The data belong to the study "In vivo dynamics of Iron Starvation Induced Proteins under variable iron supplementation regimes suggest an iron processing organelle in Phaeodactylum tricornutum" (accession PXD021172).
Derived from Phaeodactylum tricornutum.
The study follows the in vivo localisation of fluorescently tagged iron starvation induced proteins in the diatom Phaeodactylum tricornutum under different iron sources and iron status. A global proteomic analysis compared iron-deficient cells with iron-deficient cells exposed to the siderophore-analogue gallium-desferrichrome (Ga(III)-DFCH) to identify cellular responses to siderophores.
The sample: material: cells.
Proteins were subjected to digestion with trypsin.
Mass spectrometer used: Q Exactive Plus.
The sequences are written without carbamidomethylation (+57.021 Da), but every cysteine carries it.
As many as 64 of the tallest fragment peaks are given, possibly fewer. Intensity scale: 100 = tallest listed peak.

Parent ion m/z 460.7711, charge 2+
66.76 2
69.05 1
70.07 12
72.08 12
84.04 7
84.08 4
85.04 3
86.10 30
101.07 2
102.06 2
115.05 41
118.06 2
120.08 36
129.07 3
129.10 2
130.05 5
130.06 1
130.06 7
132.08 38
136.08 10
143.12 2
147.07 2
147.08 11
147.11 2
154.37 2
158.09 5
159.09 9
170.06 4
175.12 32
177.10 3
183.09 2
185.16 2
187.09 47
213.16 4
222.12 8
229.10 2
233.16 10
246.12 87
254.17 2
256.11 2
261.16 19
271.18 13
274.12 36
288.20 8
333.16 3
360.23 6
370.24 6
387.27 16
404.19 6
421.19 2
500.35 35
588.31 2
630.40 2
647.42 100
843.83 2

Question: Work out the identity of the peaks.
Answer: y1+ 175.12; y2+ 288.20; y3+ 387.27; y4+ 500.35; y5+ 647.42; b2+ 274.12; b3+ 421.19; y1-NH3+ 158.09; y2-NH3+ 271.18; y3-NH3+ 370.24; y5-NH3+ 630.40; b2-H2O+ 256.11; a2+ 246.12; internal LV-CO 185.16; internal LV 213.16; internal FL-CO 233.16; internal FL 261.16; internal FLV 360.23; Imm-V 72.08; Imm-L/I 86.10; Imm-F 120.08; Imm-W 159.09

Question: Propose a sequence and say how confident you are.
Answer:
- SWFLVLR	99%

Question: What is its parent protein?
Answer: Aspartyl-tRNA synthetase (PTTT1_LOCUS49232, A0A8J9TF04), residues 32 to 38.

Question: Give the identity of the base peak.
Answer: The peak at m/z 647.42 comes from y5+, that is, the last 5 residues (FLVLR), charge 1+.